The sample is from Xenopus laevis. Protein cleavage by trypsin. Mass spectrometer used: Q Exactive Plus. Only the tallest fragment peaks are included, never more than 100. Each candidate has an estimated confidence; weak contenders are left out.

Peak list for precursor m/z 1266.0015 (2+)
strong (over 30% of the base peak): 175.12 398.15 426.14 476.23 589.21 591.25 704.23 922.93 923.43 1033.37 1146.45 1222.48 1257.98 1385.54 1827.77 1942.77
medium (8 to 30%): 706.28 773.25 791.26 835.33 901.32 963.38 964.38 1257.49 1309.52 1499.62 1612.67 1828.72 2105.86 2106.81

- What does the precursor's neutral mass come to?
  M = (m/z − 1.00728) × 2 = 2529.988 Da.

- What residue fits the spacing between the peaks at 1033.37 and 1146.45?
  Spacing 113.08 -> leucine or isoleucine (L/I), residue mass 113.08.

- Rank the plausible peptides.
  (ac)-MDHYDSQNIYMQQEDDWDR, secure

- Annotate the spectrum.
  175.12 y1, 398.15 a3, 426.14 b3, 476.23 y3, 589.21 b4, 591.25 y4, 704.23 b5, 706.28 y5, 773.25 b6-H2O, 791.26 b6, 835.33 y6, 901.32 b7-H2O, 963.38 y7, 964.38 y7 13C, 1033.37 b8, 1146.45 b9, 1222.48 y9, 1257.49 parent-NH3++, 1309.52 b10, 1385.54 y10, 1612.67 y12, 1827.77 y14, 1942.77 y15, 2105.86 y16

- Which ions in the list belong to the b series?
  b3, b4, b5, b6, b8, b9 and b10.

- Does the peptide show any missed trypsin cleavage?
  None present.

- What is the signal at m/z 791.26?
  m/z 791.26 is labelled b6, which refers to the first 6 residues (MDHYDS), charge 1+.